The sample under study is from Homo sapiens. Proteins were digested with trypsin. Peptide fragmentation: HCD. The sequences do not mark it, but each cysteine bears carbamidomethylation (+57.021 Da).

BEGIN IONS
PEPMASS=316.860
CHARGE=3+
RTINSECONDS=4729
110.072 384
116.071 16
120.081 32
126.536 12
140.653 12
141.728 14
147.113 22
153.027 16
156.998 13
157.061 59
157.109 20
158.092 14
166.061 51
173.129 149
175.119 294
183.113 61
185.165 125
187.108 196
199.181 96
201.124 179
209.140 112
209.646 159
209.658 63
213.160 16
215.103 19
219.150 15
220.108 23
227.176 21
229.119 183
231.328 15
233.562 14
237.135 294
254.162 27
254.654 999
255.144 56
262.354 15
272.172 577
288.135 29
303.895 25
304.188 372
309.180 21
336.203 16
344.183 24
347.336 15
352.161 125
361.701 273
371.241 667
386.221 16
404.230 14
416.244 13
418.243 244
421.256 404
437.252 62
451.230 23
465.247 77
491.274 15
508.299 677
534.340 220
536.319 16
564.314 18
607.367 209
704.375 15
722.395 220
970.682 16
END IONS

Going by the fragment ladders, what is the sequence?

The 3+ precursor ion, m/z 316.860, has neutral mass 947.558 Da.

y series | from C-terminus | start H2O + H+ (19.018):
y1 175.119: +156.101 = R
y2 272.172: +97.053 = P
y3 371.241: +99.069 = V
y4 508.299: +137.058 = H
y5 607.367: +99.068 = V
y6 722.395: +115.028 = possibly D
Gap between the last y ion and the whole peptide (MH+): 226.17 = possibly L/I + L/I

Partial sequence: [226.17][115.028]VHVPR.

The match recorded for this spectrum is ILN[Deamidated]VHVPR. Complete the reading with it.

226.17 = IL (calculated 226.168)
115.028 = N[Deamidated] (calculated 115.027)
Calculated mass 947.555 Da; observed 947.558 Da.

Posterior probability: 99%
Interpreted peaks:
110.07: imm(H)
157.11: y1-H2O
158.09: y1-NH3
175.12: y1
187.11: internal N[Deamidated]V-CO
199.18: a2
201.12: internal LN[Deamidated]-CO
209.14: internal VH-CO
215.10: internal N[Deamidated]V
227.18: b2
229.12: internal LN[Deamidated]
237.14: internal VH
254.16: y2-H2O
254.65: y4²⁺
255.14: y2-NH3
272.17: y2
304.19: y5²⁺
336.20: internal VHV
352.16: internal N[Deamidated]VH
361.70: y6²⁺
371.24: y3
418.24: y7²⁺
451.23: internal N[Deamidated]VHV
465.25: internal LN[Deamidated]VH
491.27: y4-NH3
508.30: y4
607.37: y5
722.40: y6